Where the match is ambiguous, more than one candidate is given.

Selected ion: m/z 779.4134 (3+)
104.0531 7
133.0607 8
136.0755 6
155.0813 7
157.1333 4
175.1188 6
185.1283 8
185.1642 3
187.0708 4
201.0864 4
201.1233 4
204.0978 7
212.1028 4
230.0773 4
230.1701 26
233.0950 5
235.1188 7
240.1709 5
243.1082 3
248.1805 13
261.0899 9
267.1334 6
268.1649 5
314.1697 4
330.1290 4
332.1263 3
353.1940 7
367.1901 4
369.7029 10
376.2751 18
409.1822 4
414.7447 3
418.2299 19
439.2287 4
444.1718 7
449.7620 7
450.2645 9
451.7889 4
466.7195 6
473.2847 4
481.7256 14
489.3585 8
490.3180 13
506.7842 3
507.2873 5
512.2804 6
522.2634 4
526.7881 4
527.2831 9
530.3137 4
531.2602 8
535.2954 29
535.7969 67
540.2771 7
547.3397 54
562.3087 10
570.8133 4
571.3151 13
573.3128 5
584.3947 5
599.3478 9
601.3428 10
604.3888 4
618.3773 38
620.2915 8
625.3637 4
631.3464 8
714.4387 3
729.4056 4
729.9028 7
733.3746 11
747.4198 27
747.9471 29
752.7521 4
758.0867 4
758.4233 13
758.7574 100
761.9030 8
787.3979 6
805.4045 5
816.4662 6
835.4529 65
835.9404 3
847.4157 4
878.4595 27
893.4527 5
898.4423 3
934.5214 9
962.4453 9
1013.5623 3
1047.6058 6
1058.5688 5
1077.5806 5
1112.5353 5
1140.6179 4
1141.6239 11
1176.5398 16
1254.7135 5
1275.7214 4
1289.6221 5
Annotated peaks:
175.1188: y1
473.2847: y4
601.3428: y5
369.7029: y6(2+)
835.4529: y7
418.2299: y7(2+)
934.5214: y8
1047.6058: y9
1275.7214: y11
620.2915: b4
733.3746: b5
847.4157: b6
962.4453: b7
1176.5398: b9
1289.6221: b10
898.4423: b7-CH4SO
1112.5353: b9-CH4SO
104.0531: immonium M
230.1701: whole tag
Proposed peptides: {"[+229.1629]-AGM[+15.9949]DINDVDLLVPHQANLR": "almost certain, 99%"}
Formula: C97[13C]4H167N28[15N]O32S
Precursor error: +1.1 ppm
Intensity explained: 22%
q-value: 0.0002
Order taken from the database: A1-D4, A16-L18

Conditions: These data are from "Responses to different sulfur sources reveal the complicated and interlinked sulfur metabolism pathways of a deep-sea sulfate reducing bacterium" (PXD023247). Sample from Oceanidesulfovibrio marinus. Recorded for this sample: run type: fraction series; strain: CS1; material: cells. Protein digestion was performed with trypsin. Instrument used: Q Exactive Plus. Fragmentation used: HCD.